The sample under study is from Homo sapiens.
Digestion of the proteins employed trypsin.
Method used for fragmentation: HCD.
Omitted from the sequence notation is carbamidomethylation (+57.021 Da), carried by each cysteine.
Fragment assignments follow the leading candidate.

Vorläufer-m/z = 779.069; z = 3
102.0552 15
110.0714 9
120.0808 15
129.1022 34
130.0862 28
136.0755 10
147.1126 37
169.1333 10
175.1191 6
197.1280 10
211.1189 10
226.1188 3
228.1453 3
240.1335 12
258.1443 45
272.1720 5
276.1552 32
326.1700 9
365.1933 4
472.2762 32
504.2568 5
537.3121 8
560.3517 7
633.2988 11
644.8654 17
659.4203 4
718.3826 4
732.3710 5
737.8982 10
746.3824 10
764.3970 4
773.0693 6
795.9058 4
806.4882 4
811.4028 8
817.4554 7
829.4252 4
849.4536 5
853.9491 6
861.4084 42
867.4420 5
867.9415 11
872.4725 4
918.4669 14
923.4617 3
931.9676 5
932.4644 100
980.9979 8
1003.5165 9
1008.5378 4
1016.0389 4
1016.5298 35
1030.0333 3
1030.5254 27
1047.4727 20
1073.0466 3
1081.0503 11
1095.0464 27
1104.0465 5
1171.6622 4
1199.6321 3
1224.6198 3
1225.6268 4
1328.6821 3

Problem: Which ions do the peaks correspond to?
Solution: 147.1126 (y(1)); 276.1552 (y(2)); 472.2762 (y(4)); 872.4725 (y(8)); 644.8654 (y(11)²⁺); 737.8982 (y(13)²⁺); 228.1453 (b(2)); 504.2568 (b(4)); 633.2988 (b(5)); 746.3824 (b(6)); 861.4084 (b(7)); 1047.4727 (b(9)); 732.3710 (b(12)²⁺); 811.4028 (b(14)²⁺); 867.9415 (b(15)²⁺); 980.9979 (b(17)²⁺); 1030.5254 (b(18)²⁺); 1095.0464 (b(19)²⁺); 129.1022 (y(1)-H2O); 130.0862 (y(1)-NH3); 258.1443 (y(2)-H2O); 211.1189 (b(2)-NH3); 923.4617 (b(16)-H2O²⁺); 718.3826 (a(6)); 773.0693 (precursor-H2O³⁺); 169.1333 (PV-CO internal); 197.1280 (PV internal); 326.1700 (EPV internal); 102.0552 (E immonium); 120.0808 (F immonium)

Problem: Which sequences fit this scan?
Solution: ARFEELN(deam)ADLFRGTLEPVEK, probability 99%

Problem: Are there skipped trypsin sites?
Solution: 2, namely after R2 and R12.

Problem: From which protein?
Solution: Heat shock-related 70 kDa protein 2 (HSPA2, P54652), residues 303 to 322.